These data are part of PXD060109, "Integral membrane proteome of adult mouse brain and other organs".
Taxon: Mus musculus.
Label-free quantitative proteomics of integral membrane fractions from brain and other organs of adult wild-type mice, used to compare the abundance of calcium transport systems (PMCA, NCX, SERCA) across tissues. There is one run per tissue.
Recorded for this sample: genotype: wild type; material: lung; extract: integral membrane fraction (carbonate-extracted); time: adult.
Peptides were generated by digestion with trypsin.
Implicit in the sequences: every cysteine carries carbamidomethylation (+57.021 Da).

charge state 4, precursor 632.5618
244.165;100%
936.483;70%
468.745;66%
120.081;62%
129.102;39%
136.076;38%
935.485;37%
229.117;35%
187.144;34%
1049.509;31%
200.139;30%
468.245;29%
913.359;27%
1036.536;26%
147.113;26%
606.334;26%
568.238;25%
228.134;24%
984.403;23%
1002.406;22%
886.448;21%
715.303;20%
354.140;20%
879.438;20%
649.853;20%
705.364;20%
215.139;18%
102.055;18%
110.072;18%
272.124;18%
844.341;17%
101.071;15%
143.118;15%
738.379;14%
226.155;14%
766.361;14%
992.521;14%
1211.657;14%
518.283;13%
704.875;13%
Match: SEHVDFESAVQSPVYHTAWIPK (confidence 0.90)
Modifications: none | Chemical formula: C116H167N29O35 | Monoisotopic mass: 2526.2179 Da | Cleavages seen: 9 of 21 | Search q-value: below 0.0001 | Protein: 24-hydroxycholesterol 7-alpha-hydroxylase (Cyp39a1, Q9JKJ9) | Measured neutral mass: 2526.218 Da
What each peak is:
147.113,y1
244.165,y2
1211.657,y10
606.334,y10(2+)
649.853,y11(2+)
354.140,b3
568.238,b5
715.303,b6
844.341,b7
1002.406,b9
129.102,y1-H2O
226.155,y2-H2O
704.875,y12-H2O(2+)
705.364,y12-NH3(2+)
913.359,b8-H2O
984.403,b9-H2O
200.139,VQ-CO internal
228.134,VQ internal
101.071,imm. Q
102.055,imm. E
110.072,imm. H
120.081,imm. F
136.076,imm. Y